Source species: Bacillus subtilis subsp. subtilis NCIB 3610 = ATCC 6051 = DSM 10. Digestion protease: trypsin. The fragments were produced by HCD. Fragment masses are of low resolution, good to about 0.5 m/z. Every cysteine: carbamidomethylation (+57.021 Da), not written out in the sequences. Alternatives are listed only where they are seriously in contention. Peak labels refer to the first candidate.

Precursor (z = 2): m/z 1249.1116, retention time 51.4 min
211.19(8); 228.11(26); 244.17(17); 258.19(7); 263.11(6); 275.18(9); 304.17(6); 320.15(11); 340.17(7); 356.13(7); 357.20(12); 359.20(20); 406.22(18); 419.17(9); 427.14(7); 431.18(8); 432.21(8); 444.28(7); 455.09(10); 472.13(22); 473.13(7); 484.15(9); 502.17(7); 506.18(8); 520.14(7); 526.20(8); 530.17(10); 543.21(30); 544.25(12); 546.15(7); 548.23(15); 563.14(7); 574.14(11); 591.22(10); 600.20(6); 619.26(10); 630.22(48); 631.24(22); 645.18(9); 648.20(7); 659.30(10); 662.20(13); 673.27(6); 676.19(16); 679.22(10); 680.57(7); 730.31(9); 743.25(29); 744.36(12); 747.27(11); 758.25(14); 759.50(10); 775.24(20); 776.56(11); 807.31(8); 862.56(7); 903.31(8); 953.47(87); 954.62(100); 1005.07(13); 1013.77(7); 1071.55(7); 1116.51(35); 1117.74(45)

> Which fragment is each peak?
228.11  b2
258.19  y2-NH3
275.18  y2
340.17  b3-NH3
357.20  b3
406.22  y3
444.28  a4
455.09  b4-NH3
472.13  b4
473.13  b4 isotope
526.20  y4-NH3
543.21  y4
544.25  y4 isotope
591.22  a5
619.26  b5
630.22  y5
631.24  y5 isotope
648.20  a6
659.30  b6-NH3
676.19  b6
743.25  y6
744.36  y6 isotope
747.27  a7 or y12^2
758.25  b7-NH3
775.24  b7
903.31  b8
953.47  y8
1116.51  y9

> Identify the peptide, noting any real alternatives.
LNEDFGVQTDVYYPILSHMQK
Conf.: 99%
Other contenders: n/a

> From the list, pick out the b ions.
b2, b3, b4, b5, b6, b7 and b8.